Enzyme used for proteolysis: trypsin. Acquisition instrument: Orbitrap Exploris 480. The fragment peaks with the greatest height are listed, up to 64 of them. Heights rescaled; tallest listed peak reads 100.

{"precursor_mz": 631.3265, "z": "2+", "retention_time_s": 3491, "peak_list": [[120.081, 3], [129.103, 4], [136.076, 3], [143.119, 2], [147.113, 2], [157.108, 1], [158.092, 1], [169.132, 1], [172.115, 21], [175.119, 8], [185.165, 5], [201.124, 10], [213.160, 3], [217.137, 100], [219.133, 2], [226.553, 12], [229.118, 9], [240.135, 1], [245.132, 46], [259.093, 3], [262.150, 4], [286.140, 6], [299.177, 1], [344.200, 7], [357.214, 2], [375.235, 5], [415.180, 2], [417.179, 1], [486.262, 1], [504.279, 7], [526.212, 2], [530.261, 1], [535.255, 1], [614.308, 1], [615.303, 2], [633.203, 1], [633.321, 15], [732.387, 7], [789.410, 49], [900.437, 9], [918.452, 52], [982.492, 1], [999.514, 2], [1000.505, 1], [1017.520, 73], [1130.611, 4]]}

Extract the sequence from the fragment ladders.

The precursor ion at m/z 631.3265 carries charge 2+, so its neutral mass is 1260.638 Da.

From the C-terminus, the y series, with water plus one proton (19.018) as its origin:
y1 175.119: +156.101 = R
y2 262.150: +87.031 = S
y3 375.235: +113.085 = L/I
y4 504.279: +129.044 = E
y5 633.321: +129.042 = E
y6 732.387: +99.066 = V
y7 789.410: +57.023 = G
y8 918.452: +129.042 = E
y9 1017.520: +99.068 = V
y10 1130.611: +113.091 = L/I
Final y -> MH+: 131.03 = M

b ladder, starting at 1.007 for a proton, read from the N-terminus:
b2 245.132: +244.125 = a gap consistent with F + P, or L/I + M
b3 344.200: +99.068 = V
b(n) 530.261: +186.061 = a gap consistent with W, or A + D, or E + G
b(n) 1000.505: +470.244 = residues not identified by this step
Delta mass, final b ion to full peptide (MH+ minus water): 243.13 = a gap consistent with D + K, or R + S

The spectrum is assigned to MIVEGVEEISR, calculated mass 1260.638 Da. Telling L from I takes more than these masses.

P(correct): 0.99
Fragment matches: 157.11 = y1-H2O; 158.09 = y1-NH3; 175.12 = y1; 185.17 = int(IV-CO); 201.12 = int(IS); 213.16 = int(IV); 217.14 = a2; 229.12 = int(VE); 245.13 = b2; 259.09 = int(EE); 262.15 = y2; 286.14 = int(VEG); 344.20 = b3; 375.24 = y3; 415.18 = int(EGVE); 486.26 = y4-H2O; 504.28 = y4; 530.26 = b5; 633.32 = y5; 732.39 = y6; 789.41 = y7; 900.44 = y8-H2O; 918.45 = y8; 982.49 = b9-H2O; 999.51 = y9-H2O; 1000.51 = b9; 1017.52 = y9; 1130.61 = y10